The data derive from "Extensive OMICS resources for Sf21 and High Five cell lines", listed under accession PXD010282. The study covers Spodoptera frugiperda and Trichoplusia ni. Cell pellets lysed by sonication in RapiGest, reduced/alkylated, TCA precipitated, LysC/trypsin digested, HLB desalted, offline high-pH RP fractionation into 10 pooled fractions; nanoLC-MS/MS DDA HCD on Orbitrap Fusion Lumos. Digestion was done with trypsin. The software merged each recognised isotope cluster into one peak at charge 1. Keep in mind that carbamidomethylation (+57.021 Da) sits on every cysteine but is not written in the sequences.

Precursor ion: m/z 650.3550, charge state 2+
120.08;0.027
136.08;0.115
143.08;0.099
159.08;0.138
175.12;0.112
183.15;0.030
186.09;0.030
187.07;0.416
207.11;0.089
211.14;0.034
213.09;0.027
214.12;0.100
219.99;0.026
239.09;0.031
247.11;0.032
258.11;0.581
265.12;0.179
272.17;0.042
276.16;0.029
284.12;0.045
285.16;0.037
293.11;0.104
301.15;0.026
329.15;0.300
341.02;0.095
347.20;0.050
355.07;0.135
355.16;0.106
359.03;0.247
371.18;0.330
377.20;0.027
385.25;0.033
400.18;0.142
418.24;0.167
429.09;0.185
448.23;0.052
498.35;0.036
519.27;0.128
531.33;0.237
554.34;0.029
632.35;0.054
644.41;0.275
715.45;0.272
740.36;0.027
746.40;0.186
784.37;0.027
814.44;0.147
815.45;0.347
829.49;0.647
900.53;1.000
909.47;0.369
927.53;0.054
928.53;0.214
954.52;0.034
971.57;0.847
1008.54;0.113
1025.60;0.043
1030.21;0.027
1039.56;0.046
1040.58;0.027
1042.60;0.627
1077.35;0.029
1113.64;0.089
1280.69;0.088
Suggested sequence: DAAAAANALLATAR
How sure: 0.99
Modified residues: none
Formula: C54H94N18O19
Precursor mass error: +0.9 ppm
Bond coverage: 11 of 13
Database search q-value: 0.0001
Protein: Rab11 family-interacting protein 4 isoform X1 (LOC113501046, A0A7E5WCD9)
Organism: Trichoplusia ni
Observed mass: 1298.695 Da
Peak assignments: int AA (143.08); a2 (159.08); y1 (175.12); int AN (186.09); b2 (187.07); int AAA (214.12); b3 (258.11); int AAAA (285.16); a4 (301.15); b4 (329.15); y3 (347.20); b5 (400.18); y4 (418.24); y5 (531.33); y6 (644.41); y7 (715.45); y8 (829.49); y9 (900.53); y10 (971.57); y11 (1042.60); y12 (1113.64)